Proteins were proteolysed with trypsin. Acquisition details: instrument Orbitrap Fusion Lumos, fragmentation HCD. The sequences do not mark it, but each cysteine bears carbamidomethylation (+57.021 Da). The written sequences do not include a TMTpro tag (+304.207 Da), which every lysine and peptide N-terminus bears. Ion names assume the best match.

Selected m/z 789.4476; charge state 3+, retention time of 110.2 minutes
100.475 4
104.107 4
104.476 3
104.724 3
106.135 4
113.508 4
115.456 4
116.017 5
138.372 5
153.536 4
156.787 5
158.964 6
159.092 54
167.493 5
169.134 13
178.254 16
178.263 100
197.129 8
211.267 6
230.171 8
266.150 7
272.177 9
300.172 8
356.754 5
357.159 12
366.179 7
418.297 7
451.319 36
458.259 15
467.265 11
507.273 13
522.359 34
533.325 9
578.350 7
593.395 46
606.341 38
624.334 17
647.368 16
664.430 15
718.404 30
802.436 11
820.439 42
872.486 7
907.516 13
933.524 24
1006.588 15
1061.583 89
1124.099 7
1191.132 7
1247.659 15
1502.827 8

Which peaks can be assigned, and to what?
y1 +K: 451.319
y2 +A: 522.359
y3 +A: 593.395
y4 +A: 664.430
y6 +DQ: 907.516
y7 +V: 1006.588
b1 +L: 418.297
b2 +D: 533.325
b5 +EGT: 820.439
b6 +I: 933.524
b7 +Q: 1061.583
b8 +W: 1247.659
b5-18: 802.436
internal-WI-28: 272.177
internal-WI: 300.172
imm(W): 159.092

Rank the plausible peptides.
  LDEGTIQWIVDQAAAK, 0.99